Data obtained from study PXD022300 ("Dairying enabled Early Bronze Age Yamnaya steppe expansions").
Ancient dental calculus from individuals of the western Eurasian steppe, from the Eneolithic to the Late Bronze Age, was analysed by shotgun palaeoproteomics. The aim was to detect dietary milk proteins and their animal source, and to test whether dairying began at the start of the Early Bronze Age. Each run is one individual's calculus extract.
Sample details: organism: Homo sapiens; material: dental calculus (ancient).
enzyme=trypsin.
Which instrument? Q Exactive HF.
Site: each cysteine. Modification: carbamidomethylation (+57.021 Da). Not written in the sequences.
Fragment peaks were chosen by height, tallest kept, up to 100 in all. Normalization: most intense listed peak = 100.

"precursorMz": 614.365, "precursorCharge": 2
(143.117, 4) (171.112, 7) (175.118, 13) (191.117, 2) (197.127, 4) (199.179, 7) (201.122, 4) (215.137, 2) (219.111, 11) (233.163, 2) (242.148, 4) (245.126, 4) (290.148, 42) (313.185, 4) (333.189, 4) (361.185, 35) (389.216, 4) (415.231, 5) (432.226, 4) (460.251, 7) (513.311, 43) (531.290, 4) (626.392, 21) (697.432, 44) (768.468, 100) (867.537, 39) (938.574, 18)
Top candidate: AAFAVAALPLGAR
Match confidence: 0.99
Modified residues: none | Share of listed intensity explained: 93% | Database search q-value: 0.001 | Neutral mass: 1226.715 Da
Fragment ions: 143.117 = internal AV-28, 171.112 = internal AV, 175.118 = y1, 191.117 = internal AF-28, 219.111 = internal AF, 242.148 = internal AVA, 290.148 = b3, 313.185 = internal AVAA, 333.189 = a4, 361.185 = b4, 389.216 = internal AFAV, 460.251 = b5, 513.311 = y5, 531.290 = b6, 626.392 = y6, 697.432 = y7, 768.468 = y8, 867.537 = y9, 938.574 = y10